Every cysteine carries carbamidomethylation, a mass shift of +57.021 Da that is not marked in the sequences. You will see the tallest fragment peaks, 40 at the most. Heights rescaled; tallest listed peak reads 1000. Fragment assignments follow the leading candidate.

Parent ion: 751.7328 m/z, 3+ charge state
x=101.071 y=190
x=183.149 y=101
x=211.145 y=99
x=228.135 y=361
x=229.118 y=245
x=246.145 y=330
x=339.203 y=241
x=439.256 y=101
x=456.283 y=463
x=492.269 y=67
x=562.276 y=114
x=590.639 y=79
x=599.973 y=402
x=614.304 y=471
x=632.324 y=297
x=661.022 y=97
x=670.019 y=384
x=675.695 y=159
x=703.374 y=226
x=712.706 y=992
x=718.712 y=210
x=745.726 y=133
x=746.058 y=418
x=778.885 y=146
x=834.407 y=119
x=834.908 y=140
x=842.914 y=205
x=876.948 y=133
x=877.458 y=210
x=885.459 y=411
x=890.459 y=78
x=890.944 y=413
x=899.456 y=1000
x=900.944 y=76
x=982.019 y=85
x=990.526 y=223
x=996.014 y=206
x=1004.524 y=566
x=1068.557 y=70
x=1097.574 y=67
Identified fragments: {"246.145": "y2 +QV", "456.283": "y4 +PL", "492.269": "b8++", "614.304": "b10++ +ED", "778.885": "b13++ +SLE", "842.914": "b15++ +AG", "899.456": "b16++ +L", "1004.524": "b18++ +PL", "1068.557": "b19++ +Q", "228.135": "y2-H2O", "229.118": "y2-NH3", "439.256": "y4-NH3", "834.407": "b15-NH3++", "890.459": "b16-H2O++", "890.944": "b16-NH3++", "996.014": "b18-NH3++", "745.726": "precursor-H2O+++", "746.058": "precursor-NH3+++", "183.149": "int LP-CO", "211.145": "int LP", "339.203": "int PLQ", "101.071": "imm Q", "834.908": "b15-NH3++ isotope"}
Putative IDs: {"RGWRPSSREDSLEAGLPLQV": "probable, 90%"}
PTMs: none
Species: Homo sapiens
Precursor neutral mass: 2252.177 Da
Order not fixed by the main ion series: R1-R8, E9-D10, S11-E13, A14-G15, P17-L18

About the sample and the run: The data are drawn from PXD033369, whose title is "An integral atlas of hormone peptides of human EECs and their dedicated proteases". Origin (species): Homo sapiens. Conditions of this sample: genotype: wild type. Keep in mind that nobody digested this sample with a protease before measuring it. Instrument = Orbitrap Exploris 480.